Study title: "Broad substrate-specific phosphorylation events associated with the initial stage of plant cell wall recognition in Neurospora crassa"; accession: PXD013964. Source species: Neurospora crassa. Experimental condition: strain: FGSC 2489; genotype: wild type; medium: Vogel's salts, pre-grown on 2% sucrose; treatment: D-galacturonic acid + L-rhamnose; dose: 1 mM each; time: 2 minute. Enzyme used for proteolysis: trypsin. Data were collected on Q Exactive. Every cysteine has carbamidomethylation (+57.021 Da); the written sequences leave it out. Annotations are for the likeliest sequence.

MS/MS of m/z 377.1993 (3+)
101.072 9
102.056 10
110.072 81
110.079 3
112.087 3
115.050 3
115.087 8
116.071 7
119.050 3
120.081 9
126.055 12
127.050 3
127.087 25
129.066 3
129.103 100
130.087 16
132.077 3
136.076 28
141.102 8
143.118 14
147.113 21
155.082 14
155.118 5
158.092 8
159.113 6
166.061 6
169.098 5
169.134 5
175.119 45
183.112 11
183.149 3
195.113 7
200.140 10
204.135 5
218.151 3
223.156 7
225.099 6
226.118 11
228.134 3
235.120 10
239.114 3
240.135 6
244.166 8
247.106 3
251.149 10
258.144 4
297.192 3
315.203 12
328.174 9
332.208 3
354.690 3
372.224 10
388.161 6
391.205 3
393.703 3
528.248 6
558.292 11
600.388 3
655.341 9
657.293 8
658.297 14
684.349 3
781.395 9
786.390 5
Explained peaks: 147.113 is y1, 684.349 is y6, 155.082 is b2, 781.395 is b8, 391.205 is b8++, 129.103 is y1-H2O, 130.087 is y1-NH3, 127.087 is a2, 110.072 is immonium H
Match: GPPPPPTHAMK
Match probability: 90%
Modified residues: none | Chemical formula: C51H80N14O13S | Calculated monoisotopic mass: 1128.5750 Da | Precursor error: +0.9 ppm | Matched intensity: 39% | Taxon: Neurospora crassa | Observed mass: 1128.576 Da | Order not shown by the fragments: G1-P2, P6-H8, A9-M10